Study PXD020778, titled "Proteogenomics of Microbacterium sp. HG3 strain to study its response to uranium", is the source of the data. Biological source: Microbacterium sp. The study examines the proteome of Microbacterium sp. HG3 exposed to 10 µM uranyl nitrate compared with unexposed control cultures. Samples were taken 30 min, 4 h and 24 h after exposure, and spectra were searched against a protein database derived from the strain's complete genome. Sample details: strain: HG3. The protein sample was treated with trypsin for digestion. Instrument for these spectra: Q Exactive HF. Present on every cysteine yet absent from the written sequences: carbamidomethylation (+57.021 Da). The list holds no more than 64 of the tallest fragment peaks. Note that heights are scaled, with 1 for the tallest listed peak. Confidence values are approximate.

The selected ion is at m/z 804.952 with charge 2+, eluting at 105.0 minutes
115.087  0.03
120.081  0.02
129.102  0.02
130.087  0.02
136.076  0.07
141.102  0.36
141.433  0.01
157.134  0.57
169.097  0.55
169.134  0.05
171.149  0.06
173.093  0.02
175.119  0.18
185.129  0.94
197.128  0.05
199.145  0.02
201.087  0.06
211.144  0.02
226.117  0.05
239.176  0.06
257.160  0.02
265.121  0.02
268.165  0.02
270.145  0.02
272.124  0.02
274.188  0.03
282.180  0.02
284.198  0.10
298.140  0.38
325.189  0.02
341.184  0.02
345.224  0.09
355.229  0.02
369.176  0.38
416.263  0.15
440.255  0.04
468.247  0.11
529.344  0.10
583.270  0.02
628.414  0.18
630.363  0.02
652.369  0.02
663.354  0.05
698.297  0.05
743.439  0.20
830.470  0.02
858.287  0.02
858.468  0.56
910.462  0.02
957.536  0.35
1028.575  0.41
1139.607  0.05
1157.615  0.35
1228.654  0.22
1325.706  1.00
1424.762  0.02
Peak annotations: 1325.706 [y13+], 185.129 [b2+], 157.134 [a2+], 858.468 [y8+], 169.097 [internal-PA], 1028.575 [y10+], 298.140 [internal-PAE], 369.176 [internal-PAEA], 141.102 [internal-PA-CO], 957.536 [y9+], 1157.615 [y11+], 1228.654 [y12+], 743.439 [y7+], 628.414 [y6+], 175.119 [y1+], 416.263 [y4+], 468.247 [internal-PAEAV], 284.198 [b3+], 529.344 [y5+], 345.224 [y3+], 201.087 [internal-AE], 663.354 [y13++], 1139.607 [y11-H2O+], 169.134 [internal-VP-CO], 197.128 [internal-VP], 274.188 [y2+], 268.165 [internal-VPA], 1424.762 [y14+], 583.270 [internal-PAEAVD], 257.160 [y2-NH3+], 652.369 [b7+], 173.093 [internal-AE-CO], 272.124 [internal-AEA]
Suggested sequence: AIVPAEAVDDVIAAVR - 99%
PTMs: none; Molecular formula: C71H121N19O23; Intensity explained: 92%; Cleavages seen: 14 of 15; Observed mass: 1607.889 Da; Order not shown by the fragments: A1-I2